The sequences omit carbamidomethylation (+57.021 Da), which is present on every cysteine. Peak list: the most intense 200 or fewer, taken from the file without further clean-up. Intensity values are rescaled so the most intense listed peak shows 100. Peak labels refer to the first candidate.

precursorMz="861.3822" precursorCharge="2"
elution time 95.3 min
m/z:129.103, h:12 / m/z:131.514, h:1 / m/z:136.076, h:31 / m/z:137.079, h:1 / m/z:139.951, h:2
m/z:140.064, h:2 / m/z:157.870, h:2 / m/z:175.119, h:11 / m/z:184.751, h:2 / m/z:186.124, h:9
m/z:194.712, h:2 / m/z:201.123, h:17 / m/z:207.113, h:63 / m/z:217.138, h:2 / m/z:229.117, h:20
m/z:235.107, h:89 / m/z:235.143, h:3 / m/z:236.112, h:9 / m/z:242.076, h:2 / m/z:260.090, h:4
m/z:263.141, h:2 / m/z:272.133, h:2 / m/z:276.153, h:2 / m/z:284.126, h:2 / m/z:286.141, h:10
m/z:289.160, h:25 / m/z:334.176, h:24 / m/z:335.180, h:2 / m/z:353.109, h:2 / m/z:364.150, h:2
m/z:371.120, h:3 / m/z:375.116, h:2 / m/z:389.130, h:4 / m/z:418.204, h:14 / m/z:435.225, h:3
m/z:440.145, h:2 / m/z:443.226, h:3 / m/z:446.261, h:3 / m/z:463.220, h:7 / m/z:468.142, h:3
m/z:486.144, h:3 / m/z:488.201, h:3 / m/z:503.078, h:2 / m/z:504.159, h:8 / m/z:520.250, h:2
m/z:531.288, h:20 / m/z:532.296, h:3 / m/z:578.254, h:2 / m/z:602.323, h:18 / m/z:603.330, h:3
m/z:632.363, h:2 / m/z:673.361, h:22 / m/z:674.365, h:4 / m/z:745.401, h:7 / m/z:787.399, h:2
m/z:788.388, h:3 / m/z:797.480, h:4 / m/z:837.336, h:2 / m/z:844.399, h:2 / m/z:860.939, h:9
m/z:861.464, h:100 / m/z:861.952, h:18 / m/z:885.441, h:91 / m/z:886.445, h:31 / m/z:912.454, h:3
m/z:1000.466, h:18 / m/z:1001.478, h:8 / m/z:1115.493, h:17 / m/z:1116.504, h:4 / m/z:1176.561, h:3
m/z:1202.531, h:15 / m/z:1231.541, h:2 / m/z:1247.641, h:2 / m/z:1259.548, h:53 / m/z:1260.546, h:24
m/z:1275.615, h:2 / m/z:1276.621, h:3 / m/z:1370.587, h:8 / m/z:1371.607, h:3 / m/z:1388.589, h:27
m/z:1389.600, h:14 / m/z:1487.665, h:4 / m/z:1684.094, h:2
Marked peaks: 136.08 Y immonium | 137.08 Y immonium M+1 | 175.12 y1 | 201.12 internal VE-CO | 207.11 a2 | 229.12 internal VE | 235.11 b2 | 235.14 internal YV-CO | 236.11 b2 M+1 | 242.08 internal GSD-H2O | 260.09 internal GSD | 263.14 internal YV | 272.13 y2-NH3 | 284.13 internal PDA | 286.14 internal VEG | 289.16 y2 | 334.18 b3 | 335.18 b3 M+1 | 375.12 internal GSDD | 389.13 internal EGSD | 418.20 y3 | 435.23 a4 | 443.23 y8^2 | 463.22 b4 | 531.29 y4 | 532.30 y4 M+1 | 602.32 y5 | 603.33 y5 M+1 | 673.36 y6 | 674.37 y6 M+1 | 788.39 y7 | 885.44 y8 | 886.45 y8 M+1 | 1000.47 y9 | 1001.48 y9 M+1 | 1115.49 y10 | 1116.50 y10 M+1 | 1202.53 y11 | 1259.55 y12 | 1260.55 y12 M+1 | 1370.59 y13-H2O | 1388.59 y13 | 1389.60 y13 M+1 | 1487.67 y14
Best match: AYVEGSDDPDAALENR, near certain, 99%
Modified residues: none | Error: -2.4 ppm | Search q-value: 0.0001

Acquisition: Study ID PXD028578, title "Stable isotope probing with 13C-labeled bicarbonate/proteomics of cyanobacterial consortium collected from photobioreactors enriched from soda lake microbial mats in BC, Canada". Sample conditions: organism: cyanobacterial consortium (Candidatus Phormidium alkaliphilum with heterotrophic bacteria); material: cell pellet; treatment: 13C-bicarbonate (2% 13C); setting: stirred photobioreactor, 16:8 h light:dark. The protease used was trypsin. These are HCD spectra acquired on Q Exactive.